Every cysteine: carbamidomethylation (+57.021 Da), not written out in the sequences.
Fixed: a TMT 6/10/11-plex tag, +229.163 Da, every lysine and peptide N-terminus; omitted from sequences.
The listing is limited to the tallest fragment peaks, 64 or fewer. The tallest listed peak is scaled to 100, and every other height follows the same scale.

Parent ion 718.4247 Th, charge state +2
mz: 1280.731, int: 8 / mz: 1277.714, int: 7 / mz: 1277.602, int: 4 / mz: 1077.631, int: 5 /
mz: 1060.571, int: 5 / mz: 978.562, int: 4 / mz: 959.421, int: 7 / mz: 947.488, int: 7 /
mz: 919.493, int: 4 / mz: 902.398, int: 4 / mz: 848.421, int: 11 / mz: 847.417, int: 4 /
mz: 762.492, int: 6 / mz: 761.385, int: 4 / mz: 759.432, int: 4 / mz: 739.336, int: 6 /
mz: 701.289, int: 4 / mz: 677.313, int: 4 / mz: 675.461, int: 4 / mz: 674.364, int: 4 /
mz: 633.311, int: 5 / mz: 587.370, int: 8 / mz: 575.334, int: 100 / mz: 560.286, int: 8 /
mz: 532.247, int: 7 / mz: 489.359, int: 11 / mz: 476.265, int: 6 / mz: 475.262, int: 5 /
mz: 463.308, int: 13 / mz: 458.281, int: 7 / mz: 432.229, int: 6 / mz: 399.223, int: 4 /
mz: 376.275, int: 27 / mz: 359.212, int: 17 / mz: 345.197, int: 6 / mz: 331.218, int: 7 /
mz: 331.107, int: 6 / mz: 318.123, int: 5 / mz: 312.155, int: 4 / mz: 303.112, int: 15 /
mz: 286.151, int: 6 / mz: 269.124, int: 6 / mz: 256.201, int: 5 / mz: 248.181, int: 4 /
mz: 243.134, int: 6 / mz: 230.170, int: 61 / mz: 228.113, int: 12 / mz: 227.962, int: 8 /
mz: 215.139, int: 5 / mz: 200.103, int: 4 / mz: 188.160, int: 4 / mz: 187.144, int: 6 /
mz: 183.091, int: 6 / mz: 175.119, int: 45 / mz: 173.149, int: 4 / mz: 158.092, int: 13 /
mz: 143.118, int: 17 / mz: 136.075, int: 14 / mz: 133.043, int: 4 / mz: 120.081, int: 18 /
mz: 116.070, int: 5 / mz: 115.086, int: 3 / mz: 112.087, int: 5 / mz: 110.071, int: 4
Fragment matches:
  376.275 y1 +K
  489.359 y2 +L
  675.461 y4 +SV
  762.492 y5 +S
  978.562 y7 +SE
  1077.631 y8 +V
  359.212 b1 +E
  458.281 b2 +V
  761.385 b5 +SES
  848.421 b6 +S
  947.488 b7 +V
  1060.571 b8 +L
  331.218 a1
  919.493 a7
  230.170 tag ion
Proposed sequence: EVSESSVLK
Conf.: secure
Other possibilities: -
Modified residues: only the fixed ones; Formula: C57[13C]8H112N12[15N]2O21; Intensity explained: 28%; Backbone bonds with an ion: 7 of 8; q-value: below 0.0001; Organism: Drosophila melanogaster; Order taken from the database: S3-E4

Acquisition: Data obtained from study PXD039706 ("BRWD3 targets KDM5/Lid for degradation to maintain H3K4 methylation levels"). The material is from Drosophila melanogaster. Experimental condition: material: embryos; time: 18-24 h after egg laying; extract: anti-HA immunoprecipitation; mixed conditions: BRWD3-HA IP and Oregon-R control IP, 3 replicates each. Protease: trypsin. Spectra were recorded on Orbitrap Fusion using HCD fragmentation.